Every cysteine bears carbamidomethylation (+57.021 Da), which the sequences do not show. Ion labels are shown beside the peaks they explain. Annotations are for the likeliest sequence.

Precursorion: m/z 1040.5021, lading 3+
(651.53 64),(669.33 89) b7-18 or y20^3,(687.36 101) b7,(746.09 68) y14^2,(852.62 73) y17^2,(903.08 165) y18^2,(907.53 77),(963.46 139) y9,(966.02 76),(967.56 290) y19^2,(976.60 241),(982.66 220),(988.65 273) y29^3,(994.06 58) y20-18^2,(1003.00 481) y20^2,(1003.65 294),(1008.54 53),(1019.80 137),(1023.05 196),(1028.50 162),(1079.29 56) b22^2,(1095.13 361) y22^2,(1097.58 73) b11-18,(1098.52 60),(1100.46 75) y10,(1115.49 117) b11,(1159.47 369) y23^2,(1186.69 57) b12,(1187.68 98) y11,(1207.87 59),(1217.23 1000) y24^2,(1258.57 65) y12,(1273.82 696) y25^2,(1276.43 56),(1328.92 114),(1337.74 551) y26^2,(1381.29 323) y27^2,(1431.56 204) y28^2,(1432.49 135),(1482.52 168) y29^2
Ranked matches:
1. GVTTSQLDELAAETAAAMTASHPDYASLAAR 99%
PTMs: none; Error: -1.0 ppm; Intensity explained: 75%; Cleavages seen: 17 of 30; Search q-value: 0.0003; Neutral mass: 3118.484 Da; Order not fixed by the main ion series: G1-V2, L10-A11, M18-T19, P23-R31

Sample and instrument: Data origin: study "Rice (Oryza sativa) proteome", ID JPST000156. Sample origin: Oryza sativa. Experimental condition: material: undifferentiated cultured cells; extract: tryptic digest. The enzyme used for digestion was trypsin. Acquired on LTQ Orbitrap. MS2 resolution: low (0.5 m/z tolerance).